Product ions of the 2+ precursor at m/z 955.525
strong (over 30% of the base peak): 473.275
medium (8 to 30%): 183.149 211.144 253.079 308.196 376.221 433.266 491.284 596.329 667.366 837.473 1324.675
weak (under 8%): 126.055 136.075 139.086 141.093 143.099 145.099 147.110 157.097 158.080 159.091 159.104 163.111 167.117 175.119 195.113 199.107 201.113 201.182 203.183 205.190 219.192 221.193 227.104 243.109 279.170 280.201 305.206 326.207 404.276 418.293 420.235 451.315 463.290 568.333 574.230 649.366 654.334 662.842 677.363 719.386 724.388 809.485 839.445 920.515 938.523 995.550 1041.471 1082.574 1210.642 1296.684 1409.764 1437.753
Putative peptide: (+304.21)-QYAGLTGSQNLPPLF [99%]
Elemental formula: C81[13C]7H136N21[15N]O25; Calculated monoisotopic mass: 1909.0252 Da; Bond coverage: 13 of 14; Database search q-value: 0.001; Source protein: Glucosidase II subunit alpha (C7M84_001073, A0A3R7PRD0); Residues: 352-366; Species: Penaeus vannamei; Peptide ends: one end was not made by the enzyme; Order taken from the database: L14-F15
Marked peaks: 136.075 immonium Y; 167.117 PP-CO internal; 183.149 LP-CO internal; 195.113 PP internal; 211.144 LP internal; 243.109 QN internal; 279.170 y2; 308.196 LPP internal; 376.221 y3; 433.266 b1; 473.275 y4; 568.333 a2; 596.329 b2; 649.366 b3-H2O; 667.366 b3; 724.388 b4; 837.473 b5; 920.515 b6-H2O; 938.523 b6; 995.550 b7; 1082.574 b8; 1210.642 b9; 1296.684 y13-H2O; 1324.675 b10; 1409.764 a11; 1437.753 b11

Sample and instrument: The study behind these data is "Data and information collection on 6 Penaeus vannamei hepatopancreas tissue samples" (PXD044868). Organism: Penaeus vannamei. Sample conditions: material: hepatopancreas; treatment: white spot syndrome virus infection; time: 12 h post infection. The proteins were cleaved with trypsin. Mass spectrometer used: Q Exactive HF.